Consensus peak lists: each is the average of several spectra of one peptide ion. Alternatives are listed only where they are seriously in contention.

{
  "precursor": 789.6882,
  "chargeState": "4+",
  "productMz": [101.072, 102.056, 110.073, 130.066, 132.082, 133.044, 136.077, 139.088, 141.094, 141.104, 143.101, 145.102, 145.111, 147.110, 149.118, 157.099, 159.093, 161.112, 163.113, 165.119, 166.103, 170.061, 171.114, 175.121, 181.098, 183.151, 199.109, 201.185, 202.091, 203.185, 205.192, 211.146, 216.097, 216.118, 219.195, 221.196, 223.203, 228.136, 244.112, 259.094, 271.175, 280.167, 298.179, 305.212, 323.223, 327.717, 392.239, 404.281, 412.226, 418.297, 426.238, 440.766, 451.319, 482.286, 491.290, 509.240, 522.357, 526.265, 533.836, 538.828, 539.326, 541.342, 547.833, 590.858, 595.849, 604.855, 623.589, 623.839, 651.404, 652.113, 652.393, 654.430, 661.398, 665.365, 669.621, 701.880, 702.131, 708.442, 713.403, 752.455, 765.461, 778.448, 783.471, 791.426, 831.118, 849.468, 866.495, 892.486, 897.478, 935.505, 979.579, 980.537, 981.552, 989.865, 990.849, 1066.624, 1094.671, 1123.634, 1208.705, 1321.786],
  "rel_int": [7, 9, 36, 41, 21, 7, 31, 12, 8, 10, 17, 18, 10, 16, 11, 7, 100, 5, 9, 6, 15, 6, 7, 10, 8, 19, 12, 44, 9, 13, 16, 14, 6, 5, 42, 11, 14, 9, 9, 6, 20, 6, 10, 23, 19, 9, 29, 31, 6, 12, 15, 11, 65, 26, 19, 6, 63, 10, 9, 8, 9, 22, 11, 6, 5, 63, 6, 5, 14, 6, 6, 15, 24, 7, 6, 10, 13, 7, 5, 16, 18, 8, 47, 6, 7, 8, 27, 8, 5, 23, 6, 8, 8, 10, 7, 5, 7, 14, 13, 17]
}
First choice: [iTRAQ8plex]-VHLEPTINLPLSNNWGSINTEAK[iTRAQ8plex]
Confidence in the match: 99%
PTMs: an iTRAQ 8-plex tag on the N-terminus and an iTRAQ 8-plex tag on K23 | Chemical formula: C127[13C]14H227N37[15N]2O42 | Calculated mass: 3154.7236 Da | Matched intensity: 60% | From protein: LPS-assembly protein LptD (lptD, P31554) | Position in protein: 430-452 | Order taken from the database: P10-W15
Ion assignments: 451.319 y1; 522.357 y2; 651.404 y3; 752.455 y4; 866.495 y5; 979.579 y6; 1066.624 y7; 1123.634 y8; 404.281 b1; 541.342 b2; 271.175 b2²⁺; 654.430 b3; 327.717 b3²⁺; 783.471 b4; 392.239 b4²⁺; 440.766 b5²⁺; 491.290 b6²⁺; 1094.671 b7; 547.833 b7²⁺; 1208.705 b8; 604.855 b8²⁺; 1321.786 b9; 661.398 b9²⁺; 849.468 y5-NH3; 765.461 b4-H2O; 482.286 b6-H2O²⁺; 538.828 b7-H2O²⁺; 595.849 b8-H2O²⁺; 652.393 b9-H2O²⁺; 171.114 internal PT-CO; 181.098 internal PT-H2O; 183.151 internal LP-CO; 199.109 internal PT; 211.146 internal LP; 216.097 internal NT; 216.118 internal WG-CO; 228.136 internal IN; 244.112 internal WG; 280.167 internal PLS-H2O; 298.179 internal PLS; 412.226 internal PLSN; 426.238 internal PTIN; 526.265 internal PLSNN; 539.326 internal PTINL; 102.056 E immonium; 110.073 H immonium; 159.093 W immonium; 305.212 intact tag

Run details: The sample analysed here came from Escherichia coli. Fragmented using HCD.